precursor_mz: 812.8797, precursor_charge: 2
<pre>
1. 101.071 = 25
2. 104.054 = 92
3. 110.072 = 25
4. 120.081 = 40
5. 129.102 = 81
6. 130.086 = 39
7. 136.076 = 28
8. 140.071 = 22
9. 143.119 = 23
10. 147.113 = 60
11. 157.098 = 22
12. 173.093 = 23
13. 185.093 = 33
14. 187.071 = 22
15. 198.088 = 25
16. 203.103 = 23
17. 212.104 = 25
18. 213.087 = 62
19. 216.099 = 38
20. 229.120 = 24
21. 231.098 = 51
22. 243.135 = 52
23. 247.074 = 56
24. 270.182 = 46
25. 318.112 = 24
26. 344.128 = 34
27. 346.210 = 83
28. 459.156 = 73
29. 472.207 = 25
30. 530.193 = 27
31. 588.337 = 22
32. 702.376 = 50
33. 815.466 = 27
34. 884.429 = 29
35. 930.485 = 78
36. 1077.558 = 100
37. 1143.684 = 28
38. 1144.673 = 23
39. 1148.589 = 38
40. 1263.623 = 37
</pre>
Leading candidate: ETMDAFDINEIAQK 60%; alternatively ETMDAFDINELAQK 40%
Identified fragments (best match): 147.113 -> y1, 346.210 -> y3, 588.337 -> y5, 702.376 -> y6, 815.466 -> y7, 930.485 -> y8, 1077.558 -> y9, 1148.589 -> y10, 1263.623 -> y11, 231.098 -> b2, 129.102 -> y1-H2O, 130.086 -> y1-NH3, 213.087 -> b2-H2O, 344.128 -> b3-H2O, 459.156 -> b4-H2O, 530.193 -> b5-H2O, 203.103 -> a2, 187.071 -> internal DA, 229.120 -> internal DI, 243.135 -> internal EI, 247.074 -> internal MD, 318.112 -> internal MDA, 472.207 -> internal DINE, 101.071 -> Imm-Q, 104.054 -> Imm-M, 120.081 -> Imm-F

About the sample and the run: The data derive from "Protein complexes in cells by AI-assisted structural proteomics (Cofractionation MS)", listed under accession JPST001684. Sampled organism(s): Bacillus subtilis subsp. subtilis str. 168. The sample: strain: 168. Protein cleavage by trypsin. Instrument for these spectra: Q Exactive.